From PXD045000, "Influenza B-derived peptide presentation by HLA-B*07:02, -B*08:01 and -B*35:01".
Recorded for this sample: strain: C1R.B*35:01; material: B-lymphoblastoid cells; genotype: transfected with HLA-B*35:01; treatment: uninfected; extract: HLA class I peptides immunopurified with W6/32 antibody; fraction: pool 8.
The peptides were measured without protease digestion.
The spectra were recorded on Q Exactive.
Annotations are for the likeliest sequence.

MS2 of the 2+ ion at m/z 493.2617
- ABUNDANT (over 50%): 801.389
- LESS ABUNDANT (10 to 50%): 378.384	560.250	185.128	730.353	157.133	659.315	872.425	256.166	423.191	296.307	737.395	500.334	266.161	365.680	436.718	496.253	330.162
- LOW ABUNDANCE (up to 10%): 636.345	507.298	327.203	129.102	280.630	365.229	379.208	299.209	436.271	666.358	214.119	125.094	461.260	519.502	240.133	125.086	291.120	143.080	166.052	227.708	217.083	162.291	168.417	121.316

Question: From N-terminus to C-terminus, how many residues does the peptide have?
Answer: Its length is 9 residues.

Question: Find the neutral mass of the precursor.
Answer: Evaluating 2 × (m/z − 1.00728) gives 984.509 Da.

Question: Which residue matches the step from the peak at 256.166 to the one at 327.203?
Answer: Delta = 71.037; match: alanine (A) (residue mass 71.037).

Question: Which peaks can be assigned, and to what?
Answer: 166.052 -> y1 | 423.191 -> y3 | 560.250 -> y4 | 280.630 -> y4(2+) | 659.315 -> y5 | 330.162 -> y5(2+) | 730.353 -> y6 | 365.680 -> y6(2+) | 801.389 -> y7 | 872.425 -> y8 | 436.718 -> y8(2+) | 185.128 -> b2 | 256.166 -> b3 | 327.203 -> b4 | 496.253 -> y4-CH4SO | 666.358 -> y6-CH4SO | 737.395 -> y7-CH4SO | 157.133 -> a2 | 299.209 -> a4 | 461.260 -> parent-CH4SO(2+) | 143.080 -> int AA | 214.119 -> int AAA | 266.161 -> int HK | 365.229 -> int VHK | 379.208 -> int AAVH

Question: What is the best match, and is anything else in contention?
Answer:
1. LAAAVHKEM(ox) (secure)

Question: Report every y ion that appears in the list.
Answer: y1, y3, y4, y5, y6, y7 and y8.

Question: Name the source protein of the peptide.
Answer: Lysine-specific demethylase 5C (KDM5C, P41229), residues 662 to 670.

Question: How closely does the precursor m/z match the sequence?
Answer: The theoretical value, m/z 493.2604, yields a relative error of +2.6 ppm.

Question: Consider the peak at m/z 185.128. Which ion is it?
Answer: The ion observed at m/z 185.128 is b2. It represents the first 2 residues (LA), charge 1+.